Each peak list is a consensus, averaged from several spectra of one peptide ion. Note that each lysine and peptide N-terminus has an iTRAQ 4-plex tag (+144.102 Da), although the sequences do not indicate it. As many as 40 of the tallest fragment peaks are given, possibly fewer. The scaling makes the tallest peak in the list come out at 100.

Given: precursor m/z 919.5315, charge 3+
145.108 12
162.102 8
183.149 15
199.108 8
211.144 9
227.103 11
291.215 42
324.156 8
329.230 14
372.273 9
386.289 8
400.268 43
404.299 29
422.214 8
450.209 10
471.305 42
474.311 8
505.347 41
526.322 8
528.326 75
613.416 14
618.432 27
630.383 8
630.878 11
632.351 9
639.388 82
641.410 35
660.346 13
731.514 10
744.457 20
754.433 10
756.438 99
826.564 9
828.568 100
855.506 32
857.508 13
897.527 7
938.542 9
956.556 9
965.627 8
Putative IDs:
* IAAAGLDVTSPEPLPTNHPLLTLK (firm, 99%)
Mods: only the fixed ones
Molecular formula: C120[13C]6H210N30[15N]2O36
Theoretical neutral mass: 2755.5728 Da
Matched intensity: 93%
Ions assigned:
145.108 12 cleaved tag
162.102 8 unassigned
183.149 15 internal-PL-CO
199.108 8 internal-PT
211.144 9 internal-PL
227.103 11 internal-PE
291.215 42 y1
324.156 8 internal-PEP
329.230 14 b2
372.273 9 a3
386.289 8 y2-H2O
400.268 43 b3
404.299 29 y2
422.214 8 unassigned
450.209 10 internal-PTNH
471.305 42 b4
474.311 8 y7-H2O++
505.347 41 y3
526.322 8 unassigned
528.326 75 b5
613.416 14 a6
618.432 27 y4
630.383 8 y10-H2O++
630.878 11 y10-NH3++
632.351 9 unassigned
639.388 82 y10++
641.410 35 b6
660.346 13 internal-PLPTNH
731.514 10 y5
744.457 20 y12++
754.433 10 unassigned
756.438 99 b7
826.564 9 unassigned
828.568 100 y6
855.506 32 b8
857.508 13 y14++
897.527 7 unassigned
938.542 9 b9-H2O
956.556 9 b9
965.627 8 y7

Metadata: Derived from Plasmodium falciparum. Fragmentation used: HCD.